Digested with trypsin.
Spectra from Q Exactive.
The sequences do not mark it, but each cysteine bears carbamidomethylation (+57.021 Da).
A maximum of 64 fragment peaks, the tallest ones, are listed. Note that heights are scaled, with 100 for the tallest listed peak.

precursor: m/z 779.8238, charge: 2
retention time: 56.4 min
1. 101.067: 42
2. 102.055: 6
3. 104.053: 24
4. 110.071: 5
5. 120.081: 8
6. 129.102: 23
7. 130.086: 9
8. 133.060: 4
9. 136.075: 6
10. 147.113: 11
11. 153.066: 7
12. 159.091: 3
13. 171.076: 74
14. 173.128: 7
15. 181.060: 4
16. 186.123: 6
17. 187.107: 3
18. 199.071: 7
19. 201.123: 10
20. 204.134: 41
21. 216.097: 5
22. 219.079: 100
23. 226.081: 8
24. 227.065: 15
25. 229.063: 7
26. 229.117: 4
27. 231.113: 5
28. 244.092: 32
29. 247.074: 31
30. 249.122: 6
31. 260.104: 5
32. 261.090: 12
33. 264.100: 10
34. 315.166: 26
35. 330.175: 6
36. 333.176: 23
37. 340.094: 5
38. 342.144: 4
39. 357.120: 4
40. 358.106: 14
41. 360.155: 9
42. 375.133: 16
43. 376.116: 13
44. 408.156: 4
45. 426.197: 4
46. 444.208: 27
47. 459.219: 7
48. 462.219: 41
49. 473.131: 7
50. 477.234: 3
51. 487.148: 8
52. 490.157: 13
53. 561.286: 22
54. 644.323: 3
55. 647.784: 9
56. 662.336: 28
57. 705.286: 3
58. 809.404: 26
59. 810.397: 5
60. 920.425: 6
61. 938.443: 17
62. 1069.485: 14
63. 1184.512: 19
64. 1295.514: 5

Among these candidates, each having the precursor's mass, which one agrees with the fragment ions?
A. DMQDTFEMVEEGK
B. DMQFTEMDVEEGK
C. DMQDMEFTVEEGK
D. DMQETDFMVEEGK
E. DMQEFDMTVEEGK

Which one? C, DMQDMEFTVEEGK. Matches (b and y ions) = 10 for A, 8 for B, 13 for C, 8 for D and 9 for E.

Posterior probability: 0.99
Ions assigned:
- 147.11: y1+
- 204.13: y2+
- 333.18: y3+
- 462.22: y4+
- 561.29: y5+
- 662.34: y6+
- 809.40: y7+
- 938.44: y8+
- 1069.49: y9+
- 1184.51: y10+
- 247.07: b2+
- 375.13: b3+
- 490.16: b4+
- 129.10: y1-H2O+
- 130.09: y1-NH3+
- 186.12: y2-H2O+
- 187.11: y2-NH3+
- 315.17: y3-H2O+
- 444.21: y4-H2O+
- 644.32: y6-H2O+
- 647.78: y11-H2O++
- 229.06: b2-H2O+
- 357.12: b3-H2O+
- 358.11: b3-NH3+
- 473.13: b4-NH3+
- 219.08: a2+
- 173.13: int(TV-CO)
- 201.12: int(TV)
- 216.10: int(QD-CO)
- 229.12: int(VE)
- 231.11: int(FT-H2O)
- 244.09: int(QD)
- 249.12: int(FT)
- 260.10: int(MQ)
- 261.09: int(ME)
- 376.12: int(DME)
- 408.16: int(MEF)
- 477.23: int(EFTV)
- 102.06: immonium E
- 104.05: immonium M
- 120.08: immonium F